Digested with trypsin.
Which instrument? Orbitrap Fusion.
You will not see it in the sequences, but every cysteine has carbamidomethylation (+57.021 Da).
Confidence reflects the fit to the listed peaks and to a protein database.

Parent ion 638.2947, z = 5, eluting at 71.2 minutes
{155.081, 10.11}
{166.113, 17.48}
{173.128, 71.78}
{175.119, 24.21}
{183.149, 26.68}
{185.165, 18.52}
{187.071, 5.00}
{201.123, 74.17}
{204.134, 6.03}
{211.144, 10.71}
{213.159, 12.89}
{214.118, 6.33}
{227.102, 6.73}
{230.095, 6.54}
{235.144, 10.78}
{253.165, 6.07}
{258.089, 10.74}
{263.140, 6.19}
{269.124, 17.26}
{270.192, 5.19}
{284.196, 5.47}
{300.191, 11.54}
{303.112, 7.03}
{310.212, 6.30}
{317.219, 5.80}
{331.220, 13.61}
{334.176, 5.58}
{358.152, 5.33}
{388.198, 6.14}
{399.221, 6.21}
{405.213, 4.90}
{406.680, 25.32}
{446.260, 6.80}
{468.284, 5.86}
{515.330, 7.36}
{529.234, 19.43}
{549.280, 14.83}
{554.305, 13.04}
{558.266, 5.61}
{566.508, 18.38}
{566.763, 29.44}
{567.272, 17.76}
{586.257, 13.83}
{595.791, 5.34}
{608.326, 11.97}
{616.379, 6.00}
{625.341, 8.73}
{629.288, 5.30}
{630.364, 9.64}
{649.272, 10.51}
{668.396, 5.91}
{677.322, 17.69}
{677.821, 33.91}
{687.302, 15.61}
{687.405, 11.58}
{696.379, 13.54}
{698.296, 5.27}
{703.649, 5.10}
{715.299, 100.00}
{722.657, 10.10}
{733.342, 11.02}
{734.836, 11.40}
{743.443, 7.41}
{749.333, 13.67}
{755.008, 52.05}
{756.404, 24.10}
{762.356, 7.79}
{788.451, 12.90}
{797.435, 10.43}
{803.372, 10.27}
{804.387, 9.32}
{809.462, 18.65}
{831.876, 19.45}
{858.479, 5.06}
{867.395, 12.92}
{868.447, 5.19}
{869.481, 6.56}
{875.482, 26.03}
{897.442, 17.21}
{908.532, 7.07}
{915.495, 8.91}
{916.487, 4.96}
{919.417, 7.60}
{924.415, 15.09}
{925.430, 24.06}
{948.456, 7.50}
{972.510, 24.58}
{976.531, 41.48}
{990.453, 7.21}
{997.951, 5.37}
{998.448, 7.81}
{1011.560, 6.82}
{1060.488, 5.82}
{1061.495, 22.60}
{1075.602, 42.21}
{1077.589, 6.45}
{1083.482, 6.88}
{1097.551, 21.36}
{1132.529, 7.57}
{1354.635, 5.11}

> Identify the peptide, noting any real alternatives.
  ARGEDGEPIPGNFNAGHDYGTAGLSEEDRR, confident

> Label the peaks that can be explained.
y2++ 166.113 | y1 175.119 | int PGN 269.124 | y2 331.220 | b7++ 358.152 | b8++ 406.680 | b5 529.234 | y4-NH3 558.266 | b6 586.257 | y11++ 595.791 | y12++ 677.322 | y5-NH3 687.302 | y19+++ 703.649 | b7 715.299 | y20+++ 722.657 | y13++ 734.836 | y21+++ 755.008 | y14++ 803.372 | y15++ 831.876 | y16++ 867.395 | a9 897.442 | y17++ 924.415 | b9 925.430 | y18++ 997.951 | y18++ M+1 998.448 | b11-H2O 1061.495 | y20++ 1083.482
Another precursor seems to contribute: TVVTSTGALELGK (2+), giving b2 201.123 | y2 204.134 | b3 300.191 | y3 317.219 | y4 446.260 | y7 687.405 | y8 788.451 | y9 875.482 | y10 976.531 | y11 1075.602